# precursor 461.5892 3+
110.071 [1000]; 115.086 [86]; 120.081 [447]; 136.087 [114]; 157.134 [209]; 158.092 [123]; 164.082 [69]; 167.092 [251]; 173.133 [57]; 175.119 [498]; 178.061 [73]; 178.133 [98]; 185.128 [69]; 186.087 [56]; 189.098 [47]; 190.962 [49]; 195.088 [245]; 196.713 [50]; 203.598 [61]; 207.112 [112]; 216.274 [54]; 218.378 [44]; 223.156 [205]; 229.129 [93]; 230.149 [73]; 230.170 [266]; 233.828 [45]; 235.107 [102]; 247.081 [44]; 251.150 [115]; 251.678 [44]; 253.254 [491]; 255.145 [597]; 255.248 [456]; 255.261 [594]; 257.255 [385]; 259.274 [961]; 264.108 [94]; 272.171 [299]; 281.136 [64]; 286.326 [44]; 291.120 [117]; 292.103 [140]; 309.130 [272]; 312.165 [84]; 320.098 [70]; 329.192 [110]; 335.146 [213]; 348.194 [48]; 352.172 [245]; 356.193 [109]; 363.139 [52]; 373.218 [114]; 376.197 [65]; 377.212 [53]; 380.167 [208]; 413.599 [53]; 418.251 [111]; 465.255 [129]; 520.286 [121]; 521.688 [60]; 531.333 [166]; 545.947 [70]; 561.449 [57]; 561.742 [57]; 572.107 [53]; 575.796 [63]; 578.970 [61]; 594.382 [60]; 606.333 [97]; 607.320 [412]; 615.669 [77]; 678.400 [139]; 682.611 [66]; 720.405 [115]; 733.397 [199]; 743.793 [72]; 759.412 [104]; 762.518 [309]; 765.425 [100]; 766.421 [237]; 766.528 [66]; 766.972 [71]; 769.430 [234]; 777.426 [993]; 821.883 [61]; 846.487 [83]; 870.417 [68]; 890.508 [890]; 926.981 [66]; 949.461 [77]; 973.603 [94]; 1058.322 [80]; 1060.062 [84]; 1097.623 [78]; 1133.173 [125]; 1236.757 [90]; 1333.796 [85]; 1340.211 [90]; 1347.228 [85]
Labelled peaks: 175.119 is y1 | 272.171 is y2 | 373.218 is y3 | 520.286 is y4 | 607.320 is y5 | 720.405 is y6 | 777.426 is y7 | 890.508 is y8 | 185.128 is b2 | 356.193 is b4 | 606.333 is b6 | 158.092 is y1-NH3 | 255.145 is y2-NH3 | 759.412 is b8-NH3 | 157.134 is a2 | 309.130 is int. NGH | 348.194 is int. ISF | 380.167 is int. ANGH | 110.071 is immonium H | 120.081 is immonium F
Assignment: LANGHLGISFTPR (near certain)
Mods: none
Molecular formula: C62H99N19O17
Theoretical neutral mass: 1381.7466 Da
Matched intensity: 39%
Bond coverage: 10 of 12
From protein: Calponin-homology (CH) domain-containing protein (MGAL_10B092334B, A0A8B6CEG0)
Observed mass: 1381.746 Da
Order not fixed by the main ion series: L1-A2, N3-G4

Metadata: Derived from Mytilus galloprovincialis. Sample conditions: run type: fraction series; material: hemocytes; tmt mix: 5 control and 5 Vibrio splendidus infected pools; fraction: high pH fraction 7. The peptides come from proteins digested with trypsin. Spectra from LTQ Orbitrap Elite.